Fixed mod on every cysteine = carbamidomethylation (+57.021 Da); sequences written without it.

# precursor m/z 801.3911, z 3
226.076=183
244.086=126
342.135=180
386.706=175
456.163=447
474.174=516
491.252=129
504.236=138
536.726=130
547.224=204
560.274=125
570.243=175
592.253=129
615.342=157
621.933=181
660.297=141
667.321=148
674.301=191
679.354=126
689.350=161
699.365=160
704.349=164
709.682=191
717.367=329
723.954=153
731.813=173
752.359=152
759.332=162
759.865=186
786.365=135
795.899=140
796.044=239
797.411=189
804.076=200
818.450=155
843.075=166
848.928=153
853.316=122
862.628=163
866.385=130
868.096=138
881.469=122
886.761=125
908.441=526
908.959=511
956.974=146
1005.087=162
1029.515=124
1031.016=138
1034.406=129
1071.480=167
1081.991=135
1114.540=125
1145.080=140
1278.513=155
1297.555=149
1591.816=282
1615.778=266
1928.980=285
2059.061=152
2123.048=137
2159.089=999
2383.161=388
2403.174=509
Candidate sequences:
* NETELSLVLSHCTGATDGAIADK - 0.90
Modifications: only the fixed ones | Formula: C99H164N28O39S | Matched intensity: 9% | Backbone bonds with an ion: 5 of 22 | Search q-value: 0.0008 | Protein: Vacuolar protein sorting-associated protein 16 homolog (Vps16, Q920Q4) | Location: 806-828 | Taxon: Mus musculus | Observed mass: 2401.151 Da
Fragment assignments: 570.24 [b5-17], 674.30 [b6], 689.35 [y7], 1029.52 [y20(2+)], 1615.78 [y16], 1928.98 [y19]

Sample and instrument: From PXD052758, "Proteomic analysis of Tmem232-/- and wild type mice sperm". In terms of species, the sample is from Mus musculus. Recorded for this sample: material: sperm from caudal epididymis; time: 8 weeks old; multiplexed genotypes: Tmem232 knockout and wild type. Digestion: trypsin. The data come from timsTOF Pro. Processing: isotope clusters collapsed and converted to charge 1; other peaks left as measured.